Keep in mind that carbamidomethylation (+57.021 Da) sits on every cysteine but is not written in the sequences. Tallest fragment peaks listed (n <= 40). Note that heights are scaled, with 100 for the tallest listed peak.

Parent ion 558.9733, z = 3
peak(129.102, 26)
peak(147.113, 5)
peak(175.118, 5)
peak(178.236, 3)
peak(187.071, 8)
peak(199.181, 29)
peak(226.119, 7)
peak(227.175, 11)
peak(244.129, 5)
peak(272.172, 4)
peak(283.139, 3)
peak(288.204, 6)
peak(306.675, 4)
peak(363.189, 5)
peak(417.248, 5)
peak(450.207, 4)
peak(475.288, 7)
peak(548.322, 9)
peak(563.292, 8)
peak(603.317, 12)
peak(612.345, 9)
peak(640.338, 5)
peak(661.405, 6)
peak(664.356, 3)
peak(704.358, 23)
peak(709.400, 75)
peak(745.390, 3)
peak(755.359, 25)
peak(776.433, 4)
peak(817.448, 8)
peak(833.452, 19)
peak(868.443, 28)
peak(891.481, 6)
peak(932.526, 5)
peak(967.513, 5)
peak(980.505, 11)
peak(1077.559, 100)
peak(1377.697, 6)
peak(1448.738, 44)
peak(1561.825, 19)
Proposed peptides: {"ILAGDKPYITADELR": "confident, 99%"}
Modifications: none | Theoretical neutral mass: 1673.8988 Da | Mass error: -0.5 ppm | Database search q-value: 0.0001 | Measured neutral mass: 1673.898 Da | Order not fixed by the main ion series: G4-K6, A11-D12
Assignments: 175.12 (y1), 187.07 (int. AD), 199.18 (a2), 227.18 (b2), 244.13 (int. DK), 288.20 (y2), 417.25 (y3), 603.32 (y5), 704.36 (y6), 817.45 (y7), 980.51 (y8), 1077.56 (y9), 1377.70 (y12), 1448.74 (y13), 1561.83 (y14)

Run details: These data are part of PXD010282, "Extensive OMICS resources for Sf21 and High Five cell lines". Species listed for the study: Spodoptera frugiperda and Trichoplusia ni. Experimental condition: strain: High Five; material: cells; extract: tryptic peptides, high pH reversed-phase prefractionated; method: MaxQuant Andromeda peak list, HCD FTMS. Protease used: trypsin. The peak lists were processed by MaxQuant, which moves fragments of known charge to their 1+ m/z.